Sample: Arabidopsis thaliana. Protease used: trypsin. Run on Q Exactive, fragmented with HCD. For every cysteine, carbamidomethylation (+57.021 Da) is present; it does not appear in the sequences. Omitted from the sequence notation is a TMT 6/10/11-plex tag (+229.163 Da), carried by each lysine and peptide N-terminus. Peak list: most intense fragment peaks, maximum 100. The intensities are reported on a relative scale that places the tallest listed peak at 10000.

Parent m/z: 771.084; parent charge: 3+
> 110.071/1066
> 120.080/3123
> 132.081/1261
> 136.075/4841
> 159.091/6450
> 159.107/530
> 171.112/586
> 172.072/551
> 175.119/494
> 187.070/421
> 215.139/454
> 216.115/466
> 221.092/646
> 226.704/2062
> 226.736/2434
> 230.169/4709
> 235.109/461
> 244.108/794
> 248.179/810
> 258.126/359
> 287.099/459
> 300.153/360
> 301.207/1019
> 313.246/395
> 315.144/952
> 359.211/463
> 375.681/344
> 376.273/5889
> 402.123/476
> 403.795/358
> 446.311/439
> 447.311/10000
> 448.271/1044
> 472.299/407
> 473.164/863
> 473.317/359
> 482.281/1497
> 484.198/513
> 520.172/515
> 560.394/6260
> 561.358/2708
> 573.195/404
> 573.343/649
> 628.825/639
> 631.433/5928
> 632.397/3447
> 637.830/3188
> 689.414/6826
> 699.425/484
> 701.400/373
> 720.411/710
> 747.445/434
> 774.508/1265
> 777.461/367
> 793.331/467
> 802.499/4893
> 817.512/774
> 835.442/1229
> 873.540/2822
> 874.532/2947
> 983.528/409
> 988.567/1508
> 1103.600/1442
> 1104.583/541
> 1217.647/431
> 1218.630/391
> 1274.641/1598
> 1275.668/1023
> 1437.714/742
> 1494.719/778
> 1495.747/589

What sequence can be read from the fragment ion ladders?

Precursor m/z 771.084 at 3+ works out to 2310.230 Da neutral mass.

y ladder, starting at 19.018 for water plus a proton, read from the C-terminus:
y1 376.273: +357.255 = K(+229.16)
y2 447.311: +71.038 = A
y3 560.394: +113.083 = L/I
y4 631.433: +71.039 = A
y5 817.512: +186.079 = W
y6 874.532: +57.020 = G
Last y ion to whole peptide (MH+): 1436.71 = a stretch that the mass alone does not identify

b ladder, starting at 1.007 for a proton, read from the N-terminus:
b1 301.207: +300.200 = A with the terminal +229.16
b2 448.271: +147.064 = F
b3 561.358: +113.087 = L/I
b4 632.397: +71.039 = A
b5 689.414: +57.017 = G
b6 802.499: +113.085 = L/I
b7 873.540: +71.041 = A
b8 988.567: +115.027 = D
b9 1103.600: +115.033 = D
b10 1217.647: +114.047 = N
b12 1437.714: +220.067 = perhaps G + Y (order unknown)
b13 1494.719: +57.005 = G

Together the steps give AFLAGLADDN[220.067]GWALAK, with each open stretch written as its mass. Each L may be isoleucine.

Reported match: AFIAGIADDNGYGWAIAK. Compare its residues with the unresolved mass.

- GY: calculated 220.085, observed 220.067
Whole peptide: calculated 2310.241 Da, measured 2310.230.

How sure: 0.99
Peak identities: {"376.273": "y1", "447.311": "y2", "560.394": "y3", "631.433": "y4", "817.512": "y5", "874.532": "y6", "301.207": "b1", "448.271": "b2", "561.358": "b3", "632.397": "b4", "689.414": "b5", "802.499": "b6", "873.540": "b7", "988.567": "b8", "1103.600": "b9", "1217.647": "b10", "1274.641": "b11", "1437.714": "b12", "1494.719": "b13", "774.508": "a6", "171.112": "internal-GI", "172.072": "internal-NG", "187.070": "internal-AD", "216.115": "internal-GW-CO", "221.092": "internal-GY", "244.108": "internal-GW", "258.126": "internal-WA", "287.099": "internal-DNG", "300.153": "internal-IAD", "315.144": "internal-GWA", "402.123": "internal-DDNG", "120.080": "F immonium", "136.075": "Y immonium", "159.091": "W immonium", "230.169": "tag ion", "1218.630": "b10 iso1"}